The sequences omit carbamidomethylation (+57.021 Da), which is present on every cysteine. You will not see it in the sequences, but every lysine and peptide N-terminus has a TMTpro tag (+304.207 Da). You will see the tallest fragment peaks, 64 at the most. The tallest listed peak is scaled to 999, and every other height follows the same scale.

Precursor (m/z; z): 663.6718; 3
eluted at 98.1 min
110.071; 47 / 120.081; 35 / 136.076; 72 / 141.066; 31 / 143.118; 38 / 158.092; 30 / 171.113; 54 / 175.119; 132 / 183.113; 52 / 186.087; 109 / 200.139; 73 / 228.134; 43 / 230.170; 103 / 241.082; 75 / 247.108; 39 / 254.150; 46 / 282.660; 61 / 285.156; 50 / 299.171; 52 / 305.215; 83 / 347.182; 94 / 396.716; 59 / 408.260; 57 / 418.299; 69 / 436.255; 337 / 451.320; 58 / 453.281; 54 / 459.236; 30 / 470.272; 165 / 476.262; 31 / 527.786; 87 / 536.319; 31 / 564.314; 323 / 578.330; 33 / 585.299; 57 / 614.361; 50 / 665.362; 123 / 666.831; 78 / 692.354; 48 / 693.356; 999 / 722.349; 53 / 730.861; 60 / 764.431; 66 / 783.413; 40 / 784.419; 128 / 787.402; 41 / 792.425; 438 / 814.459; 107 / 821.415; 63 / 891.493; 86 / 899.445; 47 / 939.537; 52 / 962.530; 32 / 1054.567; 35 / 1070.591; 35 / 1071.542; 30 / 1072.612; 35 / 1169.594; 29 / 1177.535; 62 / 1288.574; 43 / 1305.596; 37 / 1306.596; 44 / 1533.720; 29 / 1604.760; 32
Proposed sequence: ICENPPCPAGLPGFR
How sure: strong
Other candidates: -
PTMs: only the fixed ones
Calculated monoisotopic mass: 1987.9933 Da
Precursor mass error: +0.1 ppm
Share of listed intensity explained: 11%
Cleavages seen: 7 of 14
Species: Homo sapiens
Neutral mass: 1987.994 Da
Order taken from the database: E3-N4, P6-C7, P8-L11, P12-F14
Peak identities:
110.071; 47 (?) / 120.081; 35 (imm(F)) / 136.076; 72 (?) / 141.066; 31 (?) / 143.118; 38 (?) / 158.092; 30 (y1-NH3) / 171.113; 54 (?) / 175.119; 132 (y1) / 183.113; 52 (?) / 186.087; 109 (?) / 200.139; 73 (?) / 228.134; 43 (?) / 230.170; 103 (?) / 241.082; 75 (?) / 247.108; 39 (?) / 254.150; 46 (?) / 282.660; 61 (?) / 285.156; 50 (?) / 299.171; 52 (?) / 305.215; 83 (tag ion) / 347.182; 94 (?) / 396.716; 59 (?) / 408.260; 57 (?) / 418.299; 69 (b1) / 436.255; 337 (?) / 451.320; 58 (?) / 453.281; 54 (?) / 459.236; 30 (y4-NH3) / 470.272; 165 (?) / 476.262; 31 (y4) / 527.786; 87 (?) / 536.319; 31 (?) / 564.314; 323 (?) / 578.330; 33 (b2) / 585.299; 57 (?) / 614.361; 50 (?) / 665.362; 123 (?) / 666.831; 78 (?) / 692.354; 48 (?) / 693.356; 999 (?) / 722.349; 53 (?) / 730.861; 60 (?) / 764.431; 66 (?) / 783.413; 40 (?) / 784.419; 128 (?) / 787.402; 41 (?) / 792.425; 438 (?) / 814.459; 107 (y8) / 821.415; 63 (b4) / 891.493; 86 (?) / 899.445; 47 (?) / 939.537; 52 (?) / 962.530; 32 (?) / 1054.567; 35 (?) / 1070.591; 35 (?) / 1071.542; 30 (y10) / 1072.612; 35 (?) / 1169.594; 29 (?) / 1177.535; 62 (?) / 1288.574; 43 (?) / 1305.596; 37 (?) / 1306.596; 44 (?) / 1533.720; 29 (?) / 1604.760; 32 (?)
Another precursor seems to contribute: MQEVVANLQYDDGSGMKR, charge 4, m/z 663.10; its peaks: 564.314 b2; 693.356 b3; 792.425 b4; 891.493 b5; 939.537 y6; 962.530 b6; 1054.567 y7; 1169.594 y8

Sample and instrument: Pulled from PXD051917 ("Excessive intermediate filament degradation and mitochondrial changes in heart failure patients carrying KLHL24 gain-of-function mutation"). The analysed material came from Homo sapiens. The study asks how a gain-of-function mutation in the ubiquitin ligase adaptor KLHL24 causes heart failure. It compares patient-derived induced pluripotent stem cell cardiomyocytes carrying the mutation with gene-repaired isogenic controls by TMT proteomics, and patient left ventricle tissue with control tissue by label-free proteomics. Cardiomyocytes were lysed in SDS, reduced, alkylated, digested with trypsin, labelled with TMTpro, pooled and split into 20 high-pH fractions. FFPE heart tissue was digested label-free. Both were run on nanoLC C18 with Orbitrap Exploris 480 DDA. For digestion, trypsin was used. Spectra were recorded on Orbitrap Exploris 480 using HCD fragmentation.